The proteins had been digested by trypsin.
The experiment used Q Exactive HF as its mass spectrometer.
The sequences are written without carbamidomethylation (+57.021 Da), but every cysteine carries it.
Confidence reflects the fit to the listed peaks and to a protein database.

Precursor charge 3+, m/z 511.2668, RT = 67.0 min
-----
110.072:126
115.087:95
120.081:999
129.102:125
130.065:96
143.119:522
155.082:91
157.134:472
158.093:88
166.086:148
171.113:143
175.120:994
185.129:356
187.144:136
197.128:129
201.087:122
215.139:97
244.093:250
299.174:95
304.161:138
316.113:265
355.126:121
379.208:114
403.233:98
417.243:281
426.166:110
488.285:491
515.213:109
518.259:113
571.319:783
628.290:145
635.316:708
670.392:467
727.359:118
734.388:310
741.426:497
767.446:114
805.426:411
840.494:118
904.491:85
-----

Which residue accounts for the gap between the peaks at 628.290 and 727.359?
That is a gap of 99.069, so it matches valine (V) (residue mass 99.068).

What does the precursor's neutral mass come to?
Computed: 1530.779 Da. Method: (m/z − 1.00728) × 3.

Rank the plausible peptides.
- IAEDAGAVAVM[Oxidation]ALER: 99%

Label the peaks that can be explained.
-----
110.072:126 ?
115.087:95 ?
120.081:999 ?
129.102:125 ?
130.065:96 ?
143.119:522 internal AV-CO
155.082:91 ?
157.134:472 a2
158.093:88 y1-NH3
166.086:148 ?
171.113:143 internal AV
175.120:994 y1
185.129:356 b2
187.144:136 ?
197.128:129 ?
201.087:122 internal AE
215.139:97 ?
244.093:250 internal DAG
299.174:95 internal AGAV
304.161:138 y2
316.113:265 internal AED
355.126:121 ?
379.208:114 ?
403.233:98 ?
417.243:281 y3
426.166:110 ?
488.285:491 y4
515.213:109 ?
518.259:113 ?
571.319:783 y5-CH4SO
628.290:145 b7
635.316:708 y5
670.392:467 y6-CH4SO
727.359:118 b8
734.388:310 y6
741.426:497 y7-CH4SO
767.446:114 ?
805.426:411 y7
840.494:118 y8-CH4SO
904.491:85 y8
-----

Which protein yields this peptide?
Pyridoxal 5'-phosphate synthase subunit PdxS (pdxS, A0A4Y3QKH3, Microbacterium testaceum), residues 33 to 47; it is shared, with other genes numbering 1.